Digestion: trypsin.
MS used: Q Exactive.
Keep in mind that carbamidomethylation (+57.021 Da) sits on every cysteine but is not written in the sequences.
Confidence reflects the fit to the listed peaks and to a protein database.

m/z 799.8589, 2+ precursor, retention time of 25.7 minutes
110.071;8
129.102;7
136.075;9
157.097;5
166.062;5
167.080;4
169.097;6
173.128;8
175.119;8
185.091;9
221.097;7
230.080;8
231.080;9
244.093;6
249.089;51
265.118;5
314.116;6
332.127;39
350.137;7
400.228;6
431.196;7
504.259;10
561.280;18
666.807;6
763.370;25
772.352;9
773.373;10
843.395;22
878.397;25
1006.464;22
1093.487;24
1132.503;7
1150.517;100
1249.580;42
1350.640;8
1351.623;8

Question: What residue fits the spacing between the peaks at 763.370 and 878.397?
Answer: gap=115.027; residue=aspartate (D); residue mass=115.027

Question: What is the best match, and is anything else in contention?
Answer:
- M[+15.9949]TTVGSQDTTGPMTR (prob. 99%)

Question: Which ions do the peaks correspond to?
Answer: 129.10 = internal VG-CO, 157.10 = internal VG, 175.12 = y1, 185.09 = b2-CH4SO, 221.10 = a2, 231.08 = b2-H2O, 244.09 = internal QD, 249.09 = b2, 332.13 = b3-H2O, 350.14 = b3, 431.20 = b4-H2O, 504.26 = y4, 561.28 = y5, 666.81 = y13-H2O++, 763.37 = y7, 878.40 = y8, 1006.46 = y9, 1093.49 = y10, 1132.50 = y11-H2O, 1150.52 = y11, 1249.58 = y12, 1350.64 = y13

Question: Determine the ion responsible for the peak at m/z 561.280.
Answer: Ion: y5. m/z: 561.280. Corresponds to the last 5 residues (GPMTR), charge 1+.

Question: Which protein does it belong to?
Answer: aconitate hydratase (PANT1444_LOCUS17584, A0A7S0HWX6), residues 443 to 457.

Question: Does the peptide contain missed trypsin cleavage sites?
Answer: Count: 0.